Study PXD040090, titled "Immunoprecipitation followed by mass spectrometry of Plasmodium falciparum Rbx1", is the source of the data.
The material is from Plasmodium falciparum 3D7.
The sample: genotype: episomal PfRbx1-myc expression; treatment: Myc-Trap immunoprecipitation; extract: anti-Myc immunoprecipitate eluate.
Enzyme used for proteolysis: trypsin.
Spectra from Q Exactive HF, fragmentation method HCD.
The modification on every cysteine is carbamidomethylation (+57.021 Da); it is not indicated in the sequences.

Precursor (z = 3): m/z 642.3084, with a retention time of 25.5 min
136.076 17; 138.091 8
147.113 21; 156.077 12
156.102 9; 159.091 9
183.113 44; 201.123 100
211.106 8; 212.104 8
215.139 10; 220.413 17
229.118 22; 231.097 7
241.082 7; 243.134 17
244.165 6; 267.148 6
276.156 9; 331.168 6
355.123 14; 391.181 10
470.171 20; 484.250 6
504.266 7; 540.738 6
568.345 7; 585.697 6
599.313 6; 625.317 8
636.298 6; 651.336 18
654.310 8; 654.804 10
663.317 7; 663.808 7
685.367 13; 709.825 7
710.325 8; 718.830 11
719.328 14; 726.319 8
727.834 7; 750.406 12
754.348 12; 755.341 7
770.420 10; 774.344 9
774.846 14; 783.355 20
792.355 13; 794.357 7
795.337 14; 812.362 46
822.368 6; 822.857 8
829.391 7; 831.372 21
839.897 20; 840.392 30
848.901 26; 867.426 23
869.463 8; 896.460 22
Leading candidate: EVLEEARPGDNIGFNVK with a calcium ion in place of two protons (+37.947 Da); the site is not settled, 40%
Fragment annotation: 147.113 -> y1+; 201.123 -> a2+; 211.106 -> b2-H2O+; 215.139 -> int LE-CO; 229.118 -> b2+; 243.134 -> int LE; 540.738 -> y10-H2O++; 636.298 -> prec-H2O+++; 654.310 -> y12-H2O++; 654.804 -> y12-NH3++; 663.317 -> y12++; 709.825 -> b13++; 710.325 -> b13++ M+1; 718.830 -> y13-H2O++; 719.328 -> y13-NH3++; 727.834 -> y13++; 774.344 -> b14-H2O++; 774.846 -> b14-NH3++; 783.355 -> b14++; 792.355 -> y14++; 831.372 -> b15-H2O++; 839.897 -> y15-H2O++; 840.392 -> y15-NH3++; 848.901 -> y15++